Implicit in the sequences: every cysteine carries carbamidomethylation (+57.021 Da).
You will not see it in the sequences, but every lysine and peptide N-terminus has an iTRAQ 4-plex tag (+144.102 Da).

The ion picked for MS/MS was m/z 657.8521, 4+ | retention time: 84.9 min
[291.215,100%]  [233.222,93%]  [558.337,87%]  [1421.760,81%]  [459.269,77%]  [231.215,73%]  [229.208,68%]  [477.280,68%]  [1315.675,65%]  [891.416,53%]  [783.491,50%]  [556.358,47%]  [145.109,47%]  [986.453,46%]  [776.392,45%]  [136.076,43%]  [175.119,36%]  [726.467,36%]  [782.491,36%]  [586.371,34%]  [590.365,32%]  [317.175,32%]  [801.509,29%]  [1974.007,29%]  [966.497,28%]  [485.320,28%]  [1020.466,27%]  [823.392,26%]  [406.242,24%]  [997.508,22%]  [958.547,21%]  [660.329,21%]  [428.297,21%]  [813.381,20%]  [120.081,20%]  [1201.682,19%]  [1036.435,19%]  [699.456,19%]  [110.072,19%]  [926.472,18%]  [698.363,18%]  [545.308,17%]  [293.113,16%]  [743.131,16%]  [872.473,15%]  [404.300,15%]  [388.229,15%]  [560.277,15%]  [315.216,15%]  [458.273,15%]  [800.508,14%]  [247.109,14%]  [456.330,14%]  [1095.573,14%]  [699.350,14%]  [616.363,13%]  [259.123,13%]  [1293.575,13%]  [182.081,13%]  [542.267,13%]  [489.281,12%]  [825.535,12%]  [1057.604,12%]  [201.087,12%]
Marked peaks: 120.08: immonium F; 136.08: immonium Y; 145.11: tag ion; 175.12: y_1; 406.24: b_5-H2O(2+); 698.36: y_5; 813.38: y_6; 926.47: y_7; 958.55: b_6; 997.51: y_8; 1057.60: b_7; 1201.68: b_9; 1421.76: b_11
Candidates: {"ISPDKEVSGYGIPAIDVNFYR": 0.90}
PTMs: only the fixed ones
Formula: C115[13C]6H186N28[15N]2O35
Calculated mass: 2627.3839 Da
Matched intensity: 19%
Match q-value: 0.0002
Observed mass: 2627.379 Da

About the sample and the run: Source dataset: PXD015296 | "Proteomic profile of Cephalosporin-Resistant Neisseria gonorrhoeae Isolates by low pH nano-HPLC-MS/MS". Sample from Neisseria gonorrhoeae. Experimental condition: material: cells; medium: GC agar; time: 20 h growth; extract: whole-cell lysate, tryptic peptides; itraq channels: reference strain ATCC 49226 (114) and three cephalosporin-resistant clinical isolates (115, 116, 117). Proteins were cut into peptides with trypsin. Tandem mass spectra were obtained on Q Exactive.